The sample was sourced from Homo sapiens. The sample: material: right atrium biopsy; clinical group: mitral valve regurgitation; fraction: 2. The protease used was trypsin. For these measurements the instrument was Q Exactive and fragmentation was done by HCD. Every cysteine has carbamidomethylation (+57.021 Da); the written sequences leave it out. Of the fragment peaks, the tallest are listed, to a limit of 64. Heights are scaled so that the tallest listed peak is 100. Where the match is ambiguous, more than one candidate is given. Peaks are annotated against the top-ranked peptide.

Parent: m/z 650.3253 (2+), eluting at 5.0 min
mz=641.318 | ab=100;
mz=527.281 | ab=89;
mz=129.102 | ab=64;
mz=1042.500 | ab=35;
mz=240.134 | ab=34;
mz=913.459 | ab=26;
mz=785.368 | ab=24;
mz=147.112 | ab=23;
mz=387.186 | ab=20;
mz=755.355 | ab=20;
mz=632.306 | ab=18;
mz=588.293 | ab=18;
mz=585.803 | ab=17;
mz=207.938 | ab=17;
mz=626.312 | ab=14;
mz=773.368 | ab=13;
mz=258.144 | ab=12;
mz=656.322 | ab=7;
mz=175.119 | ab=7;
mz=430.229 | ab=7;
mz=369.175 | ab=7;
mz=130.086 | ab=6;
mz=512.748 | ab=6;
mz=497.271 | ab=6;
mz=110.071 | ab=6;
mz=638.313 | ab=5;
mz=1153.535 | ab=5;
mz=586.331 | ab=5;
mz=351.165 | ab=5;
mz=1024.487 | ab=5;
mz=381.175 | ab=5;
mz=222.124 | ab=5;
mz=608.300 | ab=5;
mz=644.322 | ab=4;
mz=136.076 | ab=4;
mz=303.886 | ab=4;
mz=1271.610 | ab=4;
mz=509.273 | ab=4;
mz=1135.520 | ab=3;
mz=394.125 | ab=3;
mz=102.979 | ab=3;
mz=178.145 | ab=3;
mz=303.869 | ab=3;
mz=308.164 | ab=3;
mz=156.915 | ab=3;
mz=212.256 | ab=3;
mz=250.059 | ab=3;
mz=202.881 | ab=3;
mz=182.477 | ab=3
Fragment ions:
147.112: y1
430.229: y4
527.281: y5
656.322: y6
785.368: y7
913.459: y8
1042.500: y9
585.803: y10++
258.144: b2
387.186: b3
644.322: b5
773.368: b6
1024.487: b9
512.748: b9++
1153.535: b10
129.102: y1-H2O
130.086: y1-NH3
509.273: y5-H2O
638.313: y6-H2O
240.134: b2-H2O
369.175: b3-H2O
497.271: b4-H2O
626.312: b5-H2O
755.355: b6-H2O
1135.520: b10-H2O
641.318: prec-H2O++
381.175: int. EPPG
Best match: EKEKEEPPGEK (high)
PTMs: none | Formula: C55H90N14O22 | Calculated mass: 1298.6354 Da | Explained intensity: 81% | Bonds covered: 9 of 10 | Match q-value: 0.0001 | Protein: Mitochondrial inner membrane m-AAA protease component AFG3L2 (AFG3L2, Q9Y4W6) | Stretches of unproven order: P8-G9